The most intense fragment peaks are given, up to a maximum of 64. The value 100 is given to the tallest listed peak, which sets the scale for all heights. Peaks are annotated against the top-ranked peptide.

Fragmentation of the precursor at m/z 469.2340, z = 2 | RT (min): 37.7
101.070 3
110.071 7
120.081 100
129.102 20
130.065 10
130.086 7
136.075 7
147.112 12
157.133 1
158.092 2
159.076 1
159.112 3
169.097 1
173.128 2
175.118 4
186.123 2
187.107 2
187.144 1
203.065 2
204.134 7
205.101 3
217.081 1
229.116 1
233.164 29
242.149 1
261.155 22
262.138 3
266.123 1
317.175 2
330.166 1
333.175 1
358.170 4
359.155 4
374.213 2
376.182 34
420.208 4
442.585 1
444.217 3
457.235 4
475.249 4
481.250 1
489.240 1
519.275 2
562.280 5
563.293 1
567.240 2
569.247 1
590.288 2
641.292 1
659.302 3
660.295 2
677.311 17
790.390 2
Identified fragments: 120.081: immonium F; 129.102: y1-H2O; 130.086: y1-NH3; 147.112: y1; 186.123: y2-H2O; 187.107: y2-NH3; 203.065: internal DS; 204.134: y2; 229.116: internal LD; 233.164: a2; 261.155: b2; 358.170: b3-H2O; 359.155: y4-NH3; 376.182: b3; 475.249: y5; 562.280: b5; 659.302: b6-H2O; 677.311: b6; 790.390: y8
Peptide: FLDSVN(deam)GGK [more likely than not, 70%] / another sequence or form [less likely, 30%]
Neutral mass: 936.453 Da

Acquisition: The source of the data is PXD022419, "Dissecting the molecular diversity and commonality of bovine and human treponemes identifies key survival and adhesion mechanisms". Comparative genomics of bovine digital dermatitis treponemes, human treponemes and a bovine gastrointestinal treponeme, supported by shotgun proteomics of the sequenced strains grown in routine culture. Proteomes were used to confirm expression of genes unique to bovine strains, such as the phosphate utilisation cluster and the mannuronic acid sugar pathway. Recorded for this sample: material: cell pellet. Digestion protease: trypsin. The mass spectrometer was Q Exactive.